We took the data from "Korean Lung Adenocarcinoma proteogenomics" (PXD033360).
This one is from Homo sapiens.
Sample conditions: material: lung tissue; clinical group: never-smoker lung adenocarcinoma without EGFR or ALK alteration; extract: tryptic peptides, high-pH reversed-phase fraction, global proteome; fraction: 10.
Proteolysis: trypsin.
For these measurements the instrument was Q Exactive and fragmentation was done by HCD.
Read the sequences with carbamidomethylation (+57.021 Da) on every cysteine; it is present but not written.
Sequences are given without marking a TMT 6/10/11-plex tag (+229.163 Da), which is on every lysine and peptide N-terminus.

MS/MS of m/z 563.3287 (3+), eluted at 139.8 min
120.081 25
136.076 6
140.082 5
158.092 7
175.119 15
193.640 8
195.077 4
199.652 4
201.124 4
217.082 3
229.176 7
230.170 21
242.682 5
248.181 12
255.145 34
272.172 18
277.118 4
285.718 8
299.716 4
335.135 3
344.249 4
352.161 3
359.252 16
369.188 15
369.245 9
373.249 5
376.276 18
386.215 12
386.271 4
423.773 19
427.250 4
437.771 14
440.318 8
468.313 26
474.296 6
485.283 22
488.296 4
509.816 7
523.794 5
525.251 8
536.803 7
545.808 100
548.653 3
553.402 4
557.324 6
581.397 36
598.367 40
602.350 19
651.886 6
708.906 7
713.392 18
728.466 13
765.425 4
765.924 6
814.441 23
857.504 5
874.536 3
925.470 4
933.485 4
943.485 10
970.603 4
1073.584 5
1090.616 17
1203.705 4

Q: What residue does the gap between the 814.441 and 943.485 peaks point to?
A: The peaks are 129.044 apart, matching glutamate (E) with residue mass 129.043.

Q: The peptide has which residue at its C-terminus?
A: R, that is, arginine.

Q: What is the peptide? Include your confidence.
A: RVLFETDLVNPR
Confidence: 99%

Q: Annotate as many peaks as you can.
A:
175.119 → y1 +R
272.172 → y2 +P
386.215 → y3 +N
485.283 → y4 +V
598.367 → y5 +L
713.392 → y6 +D
814.441 → y7 +T
943.485 → y8 +E
386.271 → b1 +R
193.640 → b1^2+
299.716 → b3^2+ +VL
373.249 → b4^2+ +F
874.536 → b5 +E
437.771 → b5^2+
488.296 → b6^2+ +T
1090.616 → b7 +D
545.808 → b7^2+
602.350 → b8^2+ +L
651.886 → b9^2+ +V
708.906 → b10^2+ +N
158.092 → y1-17
255.145 → y2-17
369.188 → y3-17
925.470 → y8-18
468.313 → b2-17
581.397 → b3-17
728.466 → b4-17
857.504 → b5-17
1073.584 → b7-17
536.803 → b7-18^2+
557.324 → precursor-18^3+
217.082 → internal-TD
277.118 → internal-FE
120.081 → F immonium
230.170 → intact tag

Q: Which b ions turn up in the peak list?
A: b1, b3, b4, b5, b6, b7, b8, b9 and b10.

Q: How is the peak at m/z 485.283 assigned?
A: mz=485.283; ion=y4; description=the last 4 residues (VNPR), charge 1+

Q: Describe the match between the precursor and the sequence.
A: Theoretical m/z = 563.3279, thus error = +1.3 ppm.